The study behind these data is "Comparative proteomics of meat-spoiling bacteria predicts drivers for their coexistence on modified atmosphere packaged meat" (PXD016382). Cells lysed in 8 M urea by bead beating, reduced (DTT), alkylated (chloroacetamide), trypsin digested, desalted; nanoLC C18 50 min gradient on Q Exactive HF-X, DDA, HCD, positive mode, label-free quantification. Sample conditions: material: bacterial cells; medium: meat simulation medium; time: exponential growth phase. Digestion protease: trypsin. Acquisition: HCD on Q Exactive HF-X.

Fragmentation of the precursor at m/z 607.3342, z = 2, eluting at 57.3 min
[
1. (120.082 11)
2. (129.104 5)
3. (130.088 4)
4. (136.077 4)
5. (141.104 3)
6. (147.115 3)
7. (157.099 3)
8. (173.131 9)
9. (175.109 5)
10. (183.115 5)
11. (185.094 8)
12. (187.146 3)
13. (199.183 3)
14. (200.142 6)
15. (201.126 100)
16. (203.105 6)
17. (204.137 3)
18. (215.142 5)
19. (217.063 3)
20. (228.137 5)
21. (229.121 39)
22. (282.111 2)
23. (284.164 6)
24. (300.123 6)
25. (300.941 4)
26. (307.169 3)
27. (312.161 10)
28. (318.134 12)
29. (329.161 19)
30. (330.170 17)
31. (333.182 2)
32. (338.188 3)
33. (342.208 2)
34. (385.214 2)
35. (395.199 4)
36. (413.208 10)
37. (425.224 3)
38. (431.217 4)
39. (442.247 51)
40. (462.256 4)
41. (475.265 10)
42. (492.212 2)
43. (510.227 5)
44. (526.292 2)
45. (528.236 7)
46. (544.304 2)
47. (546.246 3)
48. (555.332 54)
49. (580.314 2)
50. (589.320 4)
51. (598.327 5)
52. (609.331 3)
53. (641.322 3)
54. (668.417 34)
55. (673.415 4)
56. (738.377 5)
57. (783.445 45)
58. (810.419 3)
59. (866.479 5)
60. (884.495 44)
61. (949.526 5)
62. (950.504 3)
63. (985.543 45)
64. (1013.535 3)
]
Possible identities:
1. DLTTDLLIN(-nh3)GR	0.70
Identified fragments:
[
1. (120.082 11) none
2. (129.104 5) none
3. (130.088 4) none
4. (136.077 4) none
5. (141.104 3) none
6. (147.115 3) none
7. (157.099 3) none
8. (173.131 9) none
9. (175.109 5) TT-CO internal
10. (183.115 5) none
11. (185.094 8) TT-H2O internal
12. (187.146 3) LT-CO internal
13. (199.183 3) none
14. (200.142 6) none
15. (201.126 100) a2
16. (203.105 6) TT internal
17. (204.137 3) none
18. (215.142 5) LT internal
19. (217.063 3) none
20. (228.137 5) none
21. (229.121 39) b2
22. (282.111 2) none
23. (284.164 6) none
24. (300.123 6) TTD-H2O internal
25. (300.941 4) none
26. (307.169 3) none
27. (312.161 10) b3-H2O
28. (318.134 12) TTD internal
29. (329.161 19) y3
30. (330.170 17) b3
31. (333.182 2) none
32. (338.188 3) none
33. (342.208 2) DLL internal
34. (385.214 2) none
35. (395.199 4) none
36. (413.208 10) b4-H2O
37. (425.224 3) y4-NH3
38. (431.217 4) b4
39. (442.247 51) y4
40. (462.256 4) none
41. (475.265 10) none
42. (492.212 2) none
43. (510.227 5) none
44. (526.292 2) none
45. (528.236 7) b5-H2O
46. (544.304 2) none
47. (546.246 3) b5
48. (555.332 54) y5
49. (580.314 2) none
50. (589.320 4) none
51. (598.327 5) prec-H2O++
52. (609.331 3) none
53. (641.322 3) b6-H2O
54. (668.417 34) y6
55. (673.415 4) none
56. (738.377 5) none
57. (783.445 45) y7
58. (810.419 3) none
59. (866.479 5) y8-H2O
60. (884.495 44) y8
61. (949.526 5) none
62. (950.504 3) none
63. (985.543 45) y9
64. (1013.535 3) none
]